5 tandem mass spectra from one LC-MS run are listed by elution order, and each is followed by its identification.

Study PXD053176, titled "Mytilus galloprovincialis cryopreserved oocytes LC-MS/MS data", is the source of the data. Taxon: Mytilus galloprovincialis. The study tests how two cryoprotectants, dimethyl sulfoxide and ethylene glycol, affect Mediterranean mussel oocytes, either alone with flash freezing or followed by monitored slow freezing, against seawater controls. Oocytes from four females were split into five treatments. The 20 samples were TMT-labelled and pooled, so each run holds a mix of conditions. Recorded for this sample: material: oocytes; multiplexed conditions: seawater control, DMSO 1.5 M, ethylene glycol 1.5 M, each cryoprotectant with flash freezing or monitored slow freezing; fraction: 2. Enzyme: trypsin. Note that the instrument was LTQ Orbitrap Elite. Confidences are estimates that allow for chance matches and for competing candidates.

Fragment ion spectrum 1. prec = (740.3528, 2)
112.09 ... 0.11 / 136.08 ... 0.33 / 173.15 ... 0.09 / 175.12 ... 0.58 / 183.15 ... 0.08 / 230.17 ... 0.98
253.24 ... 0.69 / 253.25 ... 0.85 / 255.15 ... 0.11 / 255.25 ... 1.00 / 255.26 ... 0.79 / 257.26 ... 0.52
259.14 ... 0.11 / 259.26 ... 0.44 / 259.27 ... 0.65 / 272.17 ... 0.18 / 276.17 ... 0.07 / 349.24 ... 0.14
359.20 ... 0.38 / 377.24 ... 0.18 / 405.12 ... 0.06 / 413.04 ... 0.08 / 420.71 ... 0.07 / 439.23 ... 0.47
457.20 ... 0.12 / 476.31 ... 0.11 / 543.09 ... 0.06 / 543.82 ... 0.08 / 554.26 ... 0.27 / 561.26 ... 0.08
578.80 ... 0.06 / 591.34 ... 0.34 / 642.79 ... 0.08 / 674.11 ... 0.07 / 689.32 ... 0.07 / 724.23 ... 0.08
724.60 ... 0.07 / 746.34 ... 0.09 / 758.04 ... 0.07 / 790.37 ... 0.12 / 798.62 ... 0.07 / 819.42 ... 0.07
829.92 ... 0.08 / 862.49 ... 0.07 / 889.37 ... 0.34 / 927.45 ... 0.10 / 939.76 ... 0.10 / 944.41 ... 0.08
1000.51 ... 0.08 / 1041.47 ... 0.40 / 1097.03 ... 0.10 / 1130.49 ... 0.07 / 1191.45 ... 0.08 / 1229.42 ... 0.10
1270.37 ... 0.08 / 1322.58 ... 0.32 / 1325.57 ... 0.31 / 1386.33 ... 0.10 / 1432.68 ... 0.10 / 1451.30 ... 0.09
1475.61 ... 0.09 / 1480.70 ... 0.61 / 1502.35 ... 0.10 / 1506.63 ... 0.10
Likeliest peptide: (tmt)-FVDYGDDYTR, near certain
Calculated mass: 1478.6881 Da
Protein's organism: Mytilus galloprovincialis
Measured neutral mass: 1478.691 Da
Order taken from the database: Y4-D6
Matched peaks:
112.09 ... 0.11 = R-NH3 immonium / 136.08 ... 0.33 = Y immonium / 173.15 ... 0.09 = unknown / 175.12 ... 0.58 = y1 / 183.15 ... 0.08 = unknown / 230.17 ... 0.98 = intact tag
253.24 ... 0.69 = unknown / 253.25 ... 0.85 = unknown / 255.15 ... 0.11 = unknown / 255.25 ... 1.00 = unknown / 255.26 ... 0.79 = unknown / 257.26 ... 0.52 = unknown
259.14 ... 0.11 = y2-NH3 / 259.26 ... 0.44 = unknown / 259.27 ... 0.65 = unknown / 272.17 ... 0.18 = unknown / 276.17 ... 0.07 = y2 / 349.24 ... 0.14 = a1
359.20 ... 0.38 = unknown / 377.24 ... 0.18 = b1 / 405.12 ... 0.06 = unknown / 413.04 ... 0.08 = unknown / 420.71 ... 0.07 = unknown / 439.23 ... 0.47 = y3
457.20 ... 0.12 = unknown / 476.31 ... 0.11 = b2 / 543.09 ... 0.06 = unknown / 543.82 ... 0.08 = unknown / 554.26 ... 0.27 = y4 / 561.26 ... 0.08 = unknown
578.80 ... 0.06 = unknown / 591.34 ... 0.34 = b3 / 642.79 ... 0.08 = unknown / 674.11 ... 0.07 = unknown / 689.32 ... 0.07 = unknown / 724.23 ... 0.08 = unknown
724.60 ... 0.07 = unknown / 746.34 ... 0.09 = unknown / 758.04 ... 0.07 = unknown / 790.37 ... 0.12 = unknown / 798.62 ... 0.07 = unknown / 819.42 ... 0.07 = unknown
829.92 ... 0.08 = unknown / 862.49 ... 0.07 = unknown / 889.37 ... 0.34 = y7 / 927.45 ... 0.10 = unknown / 939.76 ... 0.10 = unknown / 944.41 ... 0.08 = unknown
1000.51 ... 0.08 = unknown / 1041.47 ... 0.40 = b7 / 1097.03 ... 0.10 = unknown / 1130.49 ... 0.07 = unknown / 1191.45 ... 0.08 = unknown / 1229.42 ... 0.10 = unknown
1270.37 ... 0.08 = unknown / 1322.58 ... 0.32 = unknown / 1325.57 ... 0.31 = unknown / 1386.33 ... 0.10 = unknown / 1432.68 ... 0.10 = unknown / 1451.30 ... 0.09 = unknown
1475.61 ... 0.09 = unknown / 1480.70 ... 0.61 = unknown / 1502.35 ... 0.10 = unknown / 1506.63 ... 0.10 = unknown

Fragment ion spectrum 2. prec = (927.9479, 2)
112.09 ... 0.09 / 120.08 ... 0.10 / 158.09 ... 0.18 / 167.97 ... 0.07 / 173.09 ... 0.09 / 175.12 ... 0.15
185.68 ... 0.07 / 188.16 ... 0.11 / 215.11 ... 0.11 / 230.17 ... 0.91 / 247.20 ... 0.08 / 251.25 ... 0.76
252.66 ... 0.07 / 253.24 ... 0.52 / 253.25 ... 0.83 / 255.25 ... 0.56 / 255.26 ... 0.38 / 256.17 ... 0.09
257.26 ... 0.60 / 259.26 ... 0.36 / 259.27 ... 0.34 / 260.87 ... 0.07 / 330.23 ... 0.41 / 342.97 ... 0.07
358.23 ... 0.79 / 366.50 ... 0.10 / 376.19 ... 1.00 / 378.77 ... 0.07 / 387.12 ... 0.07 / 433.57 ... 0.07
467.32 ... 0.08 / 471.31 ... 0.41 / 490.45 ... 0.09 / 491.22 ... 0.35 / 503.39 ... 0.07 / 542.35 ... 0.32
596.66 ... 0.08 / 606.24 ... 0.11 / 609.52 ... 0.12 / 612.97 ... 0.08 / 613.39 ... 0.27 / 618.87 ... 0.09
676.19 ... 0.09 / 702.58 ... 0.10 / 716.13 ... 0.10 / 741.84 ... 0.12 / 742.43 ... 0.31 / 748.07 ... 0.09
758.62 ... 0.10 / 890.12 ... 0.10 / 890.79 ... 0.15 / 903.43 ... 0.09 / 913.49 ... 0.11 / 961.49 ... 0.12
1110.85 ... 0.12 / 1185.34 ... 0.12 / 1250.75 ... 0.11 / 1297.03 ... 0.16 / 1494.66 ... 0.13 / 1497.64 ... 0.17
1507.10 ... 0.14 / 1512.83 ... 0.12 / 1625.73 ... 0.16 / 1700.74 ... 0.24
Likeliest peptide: (tmt)-QLAAETQMFDDGSGR, near certain
Calculated mass: 1853.8781 Da
Measured neutral mass: 1853.881 Da
Order taken from the database: T6-F9, G12-G14
Matched peaks:
112.09 ... 0.09 = R-NH3 immonium / 120.08 ... 0.10 = F immonium / 158.09 ... 0.18 = y1-NH3 / 167.97 ... 0.07 = unknown / 173.09 ... 0.09 = unknown / 175.12 ... 0.15 = y1
185.68 ... 0.07 = unknown / 188.16 ... 0.11 = unknown / 215.11 ... 0.11 = y2-NH3 / 230.17 ... 0.91 = intact tag / 247.20 ... 0.08 = unknown / 251.25 ... 0.76 = unknown
252.66 ... 0.07 = unknown / 253.24 ... 0.52 = unknown / 253.25 ... 0.83 = unknown / 255.25 ... 0.56 = unknown / 255.26 ... 0.38 = unknown / 256.17 ... 0.09 = int LAA
257.26 ... 0.60 = unknown / 259.26 ... 0.36 = unknown / 259.27 ... 0.34 = unknown / 260.87 ... 0.07 = unknown / 330.23 ... 0.41 = a1 / 342.97 ... 0.07 = unknown
358.23 ... 0.79 = b1 / 366.50 ... 0.10 = unknown / 376.19 ... 1.00 = y4 / 378.77 ... 0.07 = unknown / 387.12 ... 0.07 = unknown / 433.57 ... 0.07 = unknown
467.32 ... 0.08 = unknown / 471.31 ... 0.41 = b2 / 490.45 ... 0.09 = unknown / 491.22 ... 0.35 = y5 / 503.39 ... 0.07 = unknown / 542.35 ... 0.32 = b3
596.66 ... 0.08 = unknown / 606.24 ... 0.11 = y6 / 609.52 ... 0.12 = unknown / 612.97 ... 0.08 = unknown / 613.39 ... 0.27 = b4 / 618.87 ... 0.09 = unknown
676.19 ... 0.09 = unknown / 702.58 ... 0.10 = unknown / 716.13 ... 0.10 = unknown / 741.84 ... 0.12 = unknown / 742.43 ... 0.31 = b5 / 748.07 ... 0.09 = unknown
758.62 ... 0.10 = unknown / 890.12 ... 0.10 = unknown / 890.79 ... 0.15 = unknown / 903.43 ... 0.09 = unknown / 913.49 ... 0.11 = unknown / 961.49 ... 0.12 = unknown
1110.85 ... 0.12 = unknown / 1185.34 ... 0.12 = unknown / 1250.75 ... 0.11 = unknown / 1297.03 ... 0.16 = unknown / 1494.66 ... 0.13 = unknown / 1497.64 ... 0.17 = unknown
1507.10 ... 0.14 = unknown / 1512.83 ... 0.12 = unknown / 1625.73 ... 0.16 = unknown / 1700.74 ... 0.24 = unknown

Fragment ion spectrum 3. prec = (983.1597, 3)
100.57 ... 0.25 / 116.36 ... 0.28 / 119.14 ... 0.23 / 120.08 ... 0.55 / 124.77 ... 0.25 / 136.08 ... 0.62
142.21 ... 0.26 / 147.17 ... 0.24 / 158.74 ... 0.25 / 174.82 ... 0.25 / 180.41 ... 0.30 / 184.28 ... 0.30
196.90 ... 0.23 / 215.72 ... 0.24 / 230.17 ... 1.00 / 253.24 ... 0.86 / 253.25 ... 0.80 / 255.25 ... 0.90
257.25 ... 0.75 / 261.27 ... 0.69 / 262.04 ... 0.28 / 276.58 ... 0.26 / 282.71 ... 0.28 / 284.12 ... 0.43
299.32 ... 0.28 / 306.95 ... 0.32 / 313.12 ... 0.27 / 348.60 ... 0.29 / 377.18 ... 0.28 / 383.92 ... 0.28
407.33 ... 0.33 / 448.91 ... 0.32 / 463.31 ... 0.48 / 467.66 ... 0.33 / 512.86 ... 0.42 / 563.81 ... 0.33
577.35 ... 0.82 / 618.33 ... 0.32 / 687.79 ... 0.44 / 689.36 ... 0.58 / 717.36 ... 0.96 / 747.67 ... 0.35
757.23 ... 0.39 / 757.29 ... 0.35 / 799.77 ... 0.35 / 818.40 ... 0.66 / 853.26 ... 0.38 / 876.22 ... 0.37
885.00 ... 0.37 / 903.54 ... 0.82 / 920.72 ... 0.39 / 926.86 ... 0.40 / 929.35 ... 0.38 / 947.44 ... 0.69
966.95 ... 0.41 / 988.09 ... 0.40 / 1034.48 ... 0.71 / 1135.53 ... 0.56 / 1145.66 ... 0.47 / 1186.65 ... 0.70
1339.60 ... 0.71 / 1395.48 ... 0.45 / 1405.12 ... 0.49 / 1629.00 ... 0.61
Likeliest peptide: (tmt)-ETEGATESTFGYTSAPGEGGIVNSK(tmt), very likely
Calculated mass: 2946.4500 Da
Protein's organism: Mytilus galloprovincialis
Measured neutral mass: 2946.457 Da
Order taken from the database: E1-A5, F10-G11, Y12-A15, P16-E18, G19-V22, S24-K25
Matched peaks:
100.57 ... 0.25 = unknown / 116.36 ... 0.28 = unknown / 119.14 ... 0.23 = unknown / 120.08 ... 0.55 = F immonium / 124.77 ... 0.25 = unknown / 136.08 ... 0.62 = Y immonium
142.21 ... 0.26 = unknown / 147.17 ... 0.24 = unknown / 158.74 ... 0.25 = unknown / 174.82 ... 0.25 = unknown / 180.41 ... 0.30 = unknown / 184.28 ... 0.30 = unknown
196.90 ... 0.23 = unknown / 215.72 ... 0.24 = unknown / 230.17 ... 1.00 = intact tag / 253.24 ... 0.86 = unknown / 253.25 ... 0.80 = unknown / 255.25 ... 0.90 = unknown
257.25 ... 0.75 = unknown / 261.27 ... 0.69 = unknown / 262.04 ... 0.28 = unknown / 276.58 ... 0.26 = unknown / 282.71 ... 0.28 = unknown / 284.12 ... 0.43 = int PGE
299.32 ... 0.28 = unknown / 306.95 ... 0.32 = unknown / 313.12 ... 0.27 = unknown / 348.60 ... 0.29 = unknown / 377.18 ... 0.28 = unknown / 383.92 ... 0.28 = unknown
407.33 ... 0.33 = unknown / 448.91 ... 0.32 = unknown / 463.31 ... 0.48 = y2 / 467.66 ... 0.33 = unknown / 512.86 ... 0.42 = unknown / 563.81 ... 0.33 = unknown
577.35 ... 0.82 = y3 / 618.33 ... 0.32 = unknown / 687.79 ... 0.44 = unknown / 689.36 ... 0.58 = a5 / 717.36 ... 0.96 = b5 / 747.67 ... 0.35 = unknown
757.23 ... 0.39 = unknown / 757.29 ... 0.35 = unknown / 799.77 ... 0.35 = unknown / 818.40 ... 0.66 = b6 / 853.26 ... 0.38 = unknown / 876.22 ... 0.37 = unknown
885.00 ... 0.37 = unknown / 903.54 ... 0.82 = y7 / 920.72 ... 0.39 = unknown / 926.86 ... 0.40 = unknown / 929.35 ... 0.38 = unknown / 947.44 ... 0.69 = b7
966.95 ... 0.41 = unknown / 988.09 ... 0.40 = unknown / 1034.48 ... 0.71 = b8 / 1135.53 ... 0.56 = b9 / 1145.66 ... 0.47 = unknown / 1186.65 ... 0.70 = y10
1339.60 ... 0.71 = b11 / 1395.48 ... 0.45 = unknown / 1405.12 ... 0.49 = unknown / 1629.00 ... 0.61 = unknown

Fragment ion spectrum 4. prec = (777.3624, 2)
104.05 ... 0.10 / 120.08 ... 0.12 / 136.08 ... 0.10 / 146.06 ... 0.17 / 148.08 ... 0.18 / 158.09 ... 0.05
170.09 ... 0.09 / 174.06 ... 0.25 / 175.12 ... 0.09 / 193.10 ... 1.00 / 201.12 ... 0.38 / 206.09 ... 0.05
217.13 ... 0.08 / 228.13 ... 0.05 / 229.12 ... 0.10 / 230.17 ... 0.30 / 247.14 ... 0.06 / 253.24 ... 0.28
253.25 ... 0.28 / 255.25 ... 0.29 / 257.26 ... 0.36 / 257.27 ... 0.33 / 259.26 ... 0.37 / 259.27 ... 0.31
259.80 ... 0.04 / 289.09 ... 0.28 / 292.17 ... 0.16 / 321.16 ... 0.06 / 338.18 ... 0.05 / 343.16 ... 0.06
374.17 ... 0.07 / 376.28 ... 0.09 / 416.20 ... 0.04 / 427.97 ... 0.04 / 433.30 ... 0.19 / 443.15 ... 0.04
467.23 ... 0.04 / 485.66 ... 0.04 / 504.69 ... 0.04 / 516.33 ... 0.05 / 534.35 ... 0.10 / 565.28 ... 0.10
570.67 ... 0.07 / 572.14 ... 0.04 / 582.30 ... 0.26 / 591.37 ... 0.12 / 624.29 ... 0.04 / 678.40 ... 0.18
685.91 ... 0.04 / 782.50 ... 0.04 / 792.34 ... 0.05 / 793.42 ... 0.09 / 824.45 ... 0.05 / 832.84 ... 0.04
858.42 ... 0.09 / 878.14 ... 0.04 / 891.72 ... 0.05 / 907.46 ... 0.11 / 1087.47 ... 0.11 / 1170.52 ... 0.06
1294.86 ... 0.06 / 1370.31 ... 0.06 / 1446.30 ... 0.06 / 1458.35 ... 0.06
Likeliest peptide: (ac)-MDINMNDSGTGK(tmt), near certain
Calculated mass: 1552.7064 Da
Protein's organism: Mytilus galloprovincialis
Measured neutral mass: 1552.710 Da
Order taken from the database: I3-M5
Matched peaks:
104.05 ... 0.10 = M immonium / 120.08 ... 0.12 = unknown / 136.08 ... 0.10 = unknown / 146.06 ... 0.17 = a1 / 148.08 ... 0.18 = unknown / 158.09 ... 0.05 = unknown
170.09 ... 0.09 = unknown / 174.06 ... 0.25 = b1 / 175.12 ... 0.09 = unknown / 193.10 ... 1.00 = unknown / 201.12 ... 0.38 = unknown / 206.09 ... 0.05 = unknown
217.13 ... 0.08 = unknown / 228.13 ... 0.05 = unknown / 229.12 ... 0.10 = unknown / 230.17 ... 0.30 = intact tag / 247.14 ... 0.06 = unknown / 253.24 ... 0.28 = unknown
253.25 ... 0.28 = unknown / 255.25 ... 0.29 = unknown / 257.26 ... 0.36 = unknown / 257.27 ... 0.33 = unknown / 259.26 ... 0.37 = unknown / 259.27 ... 0.31 = unknown
259.80 ... 0.04 = unknown / 289.09 ... 0.28 = b2 / 292.17 ... 0.16 = unknown / 321.16 ... 0.06 = unknown / 338.18 ... 0.05 = unknown / 343.16 ... 0.06 = int DIN
374.17 ... 0.07 = a3 / 376.28 ... 0.09 = y1 / 416.20 ... 0.04 = unknown / 427.97 ... 0.04 = unknown / 433.30 ... 0.19 = y2 / 443.15 ... 0.04 = unknown
467.23 ... 0.04 = unknown / 485.66 ... 0.04 = unknown / 504.69 ... 0.04 = unknown / 516.33 ... 0.05 = y3-H2O / 534.35 ... 0.10 = y3 / 565.28 ... 0.10 = unknown
570.67 ... 0.07 = unknown / 572.14 ... 0.04 = unknown / 582.30 ... 0.26 = unknown / 591.37 ... 0.12 = y4 / 624.29 ... 0.04 = unknown / 678.40 ... 0.18 = y5
685.91 ... 0.04 = unknown / 782.50 ... 0.04 = unknown / 792.34 ... 0.05 = unknown / 793.42 ... 0.09 = y6 / 824.45 ... 0.05 = unknown / 832.84 ... 0.04 = unknown
858.42 ... 0.09 = unknown / 878.14 ... 0.04 = unknown / 891.72 ... 0.05 = unknown / 907.46 ... 0.11 = y7 / 1087.47 ... 0.11 = unknown / 1170.52 ... 0.06 = unknown
1294.86 ... 0.06 = unknown / 1370.31 ... 0.06 = unknown / 1446.30 ... 0.06 = unknown / 1458.35 ... 0.06 = unknown

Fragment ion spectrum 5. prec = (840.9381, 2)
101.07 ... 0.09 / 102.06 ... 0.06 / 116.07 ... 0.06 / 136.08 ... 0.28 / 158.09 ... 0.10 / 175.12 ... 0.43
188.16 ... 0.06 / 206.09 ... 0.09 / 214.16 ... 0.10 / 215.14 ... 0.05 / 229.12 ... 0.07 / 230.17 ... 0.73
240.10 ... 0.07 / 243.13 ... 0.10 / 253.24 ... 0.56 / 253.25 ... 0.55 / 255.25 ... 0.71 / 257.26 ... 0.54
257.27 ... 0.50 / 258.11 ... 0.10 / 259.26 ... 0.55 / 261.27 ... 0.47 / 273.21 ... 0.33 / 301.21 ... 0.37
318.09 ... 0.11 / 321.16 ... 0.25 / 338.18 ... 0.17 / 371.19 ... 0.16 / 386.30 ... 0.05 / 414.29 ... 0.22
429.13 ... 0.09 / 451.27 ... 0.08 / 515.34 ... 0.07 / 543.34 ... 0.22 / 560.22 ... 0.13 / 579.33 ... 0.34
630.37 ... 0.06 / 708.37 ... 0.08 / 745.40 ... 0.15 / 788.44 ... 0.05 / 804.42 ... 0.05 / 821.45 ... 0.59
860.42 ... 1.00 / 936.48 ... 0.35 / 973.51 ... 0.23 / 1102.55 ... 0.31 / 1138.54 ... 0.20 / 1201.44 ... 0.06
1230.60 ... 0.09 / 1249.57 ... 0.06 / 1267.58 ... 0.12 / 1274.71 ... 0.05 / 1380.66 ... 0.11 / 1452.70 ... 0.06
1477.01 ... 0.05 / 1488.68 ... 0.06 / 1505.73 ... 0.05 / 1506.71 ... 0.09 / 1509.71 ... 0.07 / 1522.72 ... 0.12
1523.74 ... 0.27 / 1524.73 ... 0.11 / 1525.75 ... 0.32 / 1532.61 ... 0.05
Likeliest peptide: (tmt)-ALESDDLEQIYR, near certain
Calculated mass: 1679.8569 Da
Protein's organism: Mytilus galloprovincialis
Measured neutral mass: 1679.862 Da
Order taken from the database: none
Matched peaks:
101.07 ... 0.09 = Q immonium / 102.06 ... 0.06 = E immonium / 116.07 ... 0.06 = unknown / 136.08 ... 0.28 = Y immonium / 158.09 ... 0.10 = y1-NH3 / 175.12 ... 0.43 = y1
188.16 ... 0.06 = unknown / 206.09 ... 0.09 = unknown / 214.16 ... 0.10 = unknown / 215.14 ... 0.05 = int LE-CO / 229.12 ... 0.07 = int DL / 230.17 ... 0.73 = intact tag
240.10 ... 0.07 = int EQ-H2O / 243.13 ... 0.10 = int LE / 253.24 ... 0.56 = unknown / 253.25 ... 0.55 = unknown / 255.25 ... 0.71 = unknown / 257.26 ... 0.54 = unknown
257.27 ... 0.50 = unknown / 258.11 ... 0.10 = int EQ / 259.26 ... 0.55 = unknown / 261.27 ... 0.47 = unknown / 273.21 ... 0.33 = a1 / 301.21 ... 0.37 = b1
318.09 ... 0.11 = int SDD / 321.16 ... 0.25 = y2-NH3 / 338.18 ... 0.17 = y2 / 371.19 ... 0.16 = int LEQ / 386.30 ... 0.05 = a2 / 414.29 ... 0.22 = b2
429.13 ... 0.09 = unknown / 451.27 ... 0.08 = y3 / 515.34 ... 0.07 = a3 / 543.34 ... 0.22 = b3 / 560.22 ... 0.13 = unknown / 579.33 ... 0.34 = y4
630.37 ... 0.06 = b4 / 708.37 ... 0.08 = y5 / 745.40 ... 0.15 = b5 / 788.44 ... 0.05 = unknown / 804.42 ... 0.05 = y6-NH3 / 821.45 ... 0.59 = y6
860.42 ... 1.00 = b6 / 936.48 ... 0.35 = y7 / 973.51 ... 0.23 = b7 / 1102.55 ... 0.31 = b8 / 1138.54 ... 0.20 = y9 / 1201.44 ... 0.06 = unknown
1230.60 ... 0.09 = b9 / 1249.57 ... 0.06 = y10-H2O / 1267.58 ... 0.12 = y10 / 1274.71 ... 0.05 = unknown / 1380.66 ... 0.11 = y11 / 1452.70 ... 0.06 = unknown
1477.01 ... 0.05 = unknown / 1488.68 ... 0.06 = unknown / 1505.73 ... 0.05 = unknown / 1506.71 ... 0.09 = unknown / 1509.71 ... 0.07 = unknown / 1522.72 ... 0.12 = unknown
1523.74 ... 0.27 = unknown / 1524.73 ... 0.11 = unknown / 1525.75 ... 0.32 = unknown / 1532.61 ... 0.05 = unknown